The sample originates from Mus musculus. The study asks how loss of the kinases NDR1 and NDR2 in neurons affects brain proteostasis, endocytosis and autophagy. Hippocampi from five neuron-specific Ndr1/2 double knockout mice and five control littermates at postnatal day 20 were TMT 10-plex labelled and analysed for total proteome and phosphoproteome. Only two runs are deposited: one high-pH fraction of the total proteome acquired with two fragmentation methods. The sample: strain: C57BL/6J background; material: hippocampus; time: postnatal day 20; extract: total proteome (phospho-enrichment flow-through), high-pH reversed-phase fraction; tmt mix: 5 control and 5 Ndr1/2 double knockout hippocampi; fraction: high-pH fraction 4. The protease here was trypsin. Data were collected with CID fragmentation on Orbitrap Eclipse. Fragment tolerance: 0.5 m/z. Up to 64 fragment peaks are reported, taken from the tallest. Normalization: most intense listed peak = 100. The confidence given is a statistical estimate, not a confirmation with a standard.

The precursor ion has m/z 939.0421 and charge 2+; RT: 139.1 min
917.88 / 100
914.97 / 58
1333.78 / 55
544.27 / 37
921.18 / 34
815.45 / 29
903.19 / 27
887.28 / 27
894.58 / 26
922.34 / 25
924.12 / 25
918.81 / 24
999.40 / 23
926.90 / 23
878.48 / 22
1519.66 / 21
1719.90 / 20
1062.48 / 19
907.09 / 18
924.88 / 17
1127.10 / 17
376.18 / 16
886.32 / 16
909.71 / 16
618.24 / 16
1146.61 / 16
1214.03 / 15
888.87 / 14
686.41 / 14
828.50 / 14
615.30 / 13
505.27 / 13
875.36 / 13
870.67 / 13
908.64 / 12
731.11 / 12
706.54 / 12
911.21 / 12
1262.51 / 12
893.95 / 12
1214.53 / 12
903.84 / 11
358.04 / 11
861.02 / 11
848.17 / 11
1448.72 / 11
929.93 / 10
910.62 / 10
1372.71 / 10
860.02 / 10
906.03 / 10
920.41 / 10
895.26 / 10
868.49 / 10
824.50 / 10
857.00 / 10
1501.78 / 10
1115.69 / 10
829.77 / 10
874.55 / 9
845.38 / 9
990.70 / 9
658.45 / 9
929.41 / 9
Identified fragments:
358.04,b1
376.18,y1
505.27,y2
544.27,b3
615.30,b4
618.24,y3
658.45,y10-18(2+) or a5
686.41,b5
815.45,b6
878.48,y5
886.32,b7
929.93,precursor-18(2+)
999.40,b8
1062.48,y7
1146.61,b9
1262.51,y9
1333.78,y10
1372.71,b11
1448.72,y11
1501.78,b12
1519.66,y12
First choice: (+229.16)-QADAAEALFLLEK(+229.16)
Confidence in the match: 99%
Formula: C80[13C]8H143N17[15N]2O25
Share of listed intensity explained: 33%
Backbone bonds with an ion: 12 of 12
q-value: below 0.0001
Species: Mus musculus
Neutral mass: 1876.070 Da